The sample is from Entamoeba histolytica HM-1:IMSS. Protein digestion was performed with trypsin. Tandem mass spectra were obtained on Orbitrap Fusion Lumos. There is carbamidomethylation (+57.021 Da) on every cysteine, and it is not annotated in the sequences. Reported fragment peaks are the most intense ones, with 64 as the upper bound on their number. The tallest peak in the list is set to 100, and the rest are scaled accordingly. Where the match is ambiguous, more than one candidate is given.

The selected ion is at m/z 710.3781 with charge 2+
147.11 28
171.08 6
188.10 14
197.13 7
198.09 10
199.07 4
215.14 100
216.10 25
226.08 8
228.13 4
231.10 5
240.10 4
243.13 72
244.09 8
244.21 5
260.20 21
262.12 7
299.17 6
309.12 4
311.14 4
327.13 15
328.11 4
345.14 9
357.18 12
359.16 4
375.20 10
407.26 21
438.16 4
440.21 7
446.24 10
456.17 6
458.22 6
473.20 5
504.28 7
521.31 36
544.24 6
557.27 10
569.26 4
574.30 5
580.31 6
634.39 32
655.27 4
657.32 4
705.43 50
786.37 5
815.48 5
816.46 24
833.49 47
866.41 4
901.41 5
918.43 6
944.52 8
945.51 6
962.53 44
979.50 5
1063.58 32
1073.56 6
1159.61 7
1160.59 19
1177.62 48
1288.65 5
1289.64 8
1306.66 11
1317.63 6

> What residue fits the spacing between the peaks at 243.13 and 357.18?
The observed gap, 114.05, agrees with the residue mass of asparagine (N), 114.04.

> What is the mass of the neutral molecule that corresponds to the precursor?
Multiplying (m/z − 1.00728) by 2 gives a neutral mass of 1418.742 Da.

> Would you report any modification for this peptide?
No, none to report.

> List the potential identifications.
LENTEQALNFIK (0.99)

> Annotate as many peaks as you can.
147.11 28 y1
171.08 6 unassigned
188.10 14 int NT-CO
197.13 7 unassigned
198.09 10 int NT-H2O
199.07 4 unassigned
215.14 100 a2
216.10 25 int NT
226.08 8 int EN-H2O
228.13 4 int LN
231.10 5 int TE
240.10 4 unassigned
243.13 72 b2
244.09 8 int EN
244.21 5 unassigned
260.20 21 y2
262.12 7 int NF
299.17 6 int ALN
309.12 4 unassigned
311.14 4 unassigned
327.13 15 int ENT-H2O
328.11 4 unassigned
345.14 9 int ENT
357.18 12 b3
359.16 4 int TEQ
375.20 10 int LNF
407.26 21 y3
438.16 4 unassigned
440.21 7 b4-H2O
446.24 10 int ALNF
456.17 6 unassigned
458.22 6 b4
473.20 5 int NTEQ
504.28 7 y4-NH3
521.31 36 y4
544.24 6 unassigned
557.27 10 unassigned
569.26 4 b5-H2O
574.30 5 unassigned
580.31 6 y10-H2O++
634.39 32 y5
655.27 4 unassigned
657.32 4 unassigned
705.43 50 y6
786.37 5 b7
815.48 5 unassigned
816.46 24 y7-NH3
833.49 47 y7
866.41 4 unassigned
901.41 5 unassigned
918.43 6 unassigned
944.52 8 y8-H2O
945.51 6 y8-NH3
962.53 44 y8
979.50 5 unassigned
1063.58 32 y9
1073.56 6 unassigned
1159.61 7 y10-H2O
1160.59 19 y10-NH3
1177.62 48 y10
1288.65 5 y11-H2O
1289.64 8 y11-NH3
1306.66 11 y11
1317.63 6 unassigned